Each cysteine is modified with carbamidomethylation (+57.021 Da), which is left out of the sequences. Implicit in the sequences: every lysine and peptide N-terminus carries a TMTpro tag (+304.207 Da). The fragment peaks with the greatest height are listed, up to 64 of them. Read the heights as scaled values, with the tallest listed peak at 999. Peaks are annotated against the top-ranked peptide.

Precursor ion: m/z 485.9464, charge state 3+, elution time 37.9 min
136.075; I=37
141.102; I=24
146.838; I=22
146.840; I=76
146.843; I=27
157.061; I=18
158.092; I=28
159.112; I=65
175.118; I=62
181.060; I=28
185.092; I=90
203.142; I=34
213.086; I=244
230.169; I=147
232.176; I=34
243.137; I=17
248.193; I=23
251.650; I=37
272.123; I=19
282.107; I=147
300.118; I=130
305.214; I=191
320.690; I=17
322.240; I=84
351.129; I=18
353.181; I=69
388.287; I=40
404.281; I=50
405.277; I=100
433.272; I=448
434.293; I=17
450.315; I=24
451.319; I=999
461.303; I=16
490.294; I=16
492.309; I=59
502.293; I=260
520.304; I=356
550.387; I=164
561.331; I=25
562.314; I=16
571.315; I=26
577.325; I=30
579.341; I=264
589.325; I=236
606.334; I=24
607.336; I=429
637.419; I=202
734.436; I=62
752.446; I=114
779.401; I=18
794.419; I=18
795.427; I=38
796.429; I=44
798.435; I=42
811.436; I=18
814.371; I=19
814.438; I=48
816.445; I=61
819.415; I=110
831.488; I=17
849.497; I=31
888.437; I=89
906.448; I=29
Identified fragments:
ion	m/z
y1 +K	451.319
y2 +V	550.387
y3 +S	637.419
y4 +D	752.446
y5 +P	849.497
b1 +Q	433.272
b2 +S	520.304
b3 +S	607.336
b5 +PD	819.415
b6 +S	906.448
y1-17	434.293
y4-18	734.436
y5-18	831.488
b2-18	502.293
b3-18	589.325
b6-18	888.437
a1	405.277
a2	492.309
a3	579.341
internal-SP	185.092
internal-PD	213.086
internal-SSP	272.123
internal-SPD-18	282.107
internal-SPD	300.118
whole tag	305.214
Sequences that fit: {"QSSPDSVK": "firm, 99%"}
Mods: only the fixed ones; Monoisotopic mass: 1454.8226 Da; Bonds covered: 7 of 7; Neutral mass: 1454.817 Da; Order taken from the database: none

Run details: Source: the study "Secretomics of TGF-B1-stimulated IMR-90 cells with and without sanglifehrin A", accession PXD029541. Species: Homo sapiens. Conditions of this sample: strain: IMR-90; material: lung fibroblast culture supernatant (secretome); method: TMT multiplexed, Orbitrap Fusion Lumos; extract: tryptic peptides. Peptides were produced with trypsin as the protease.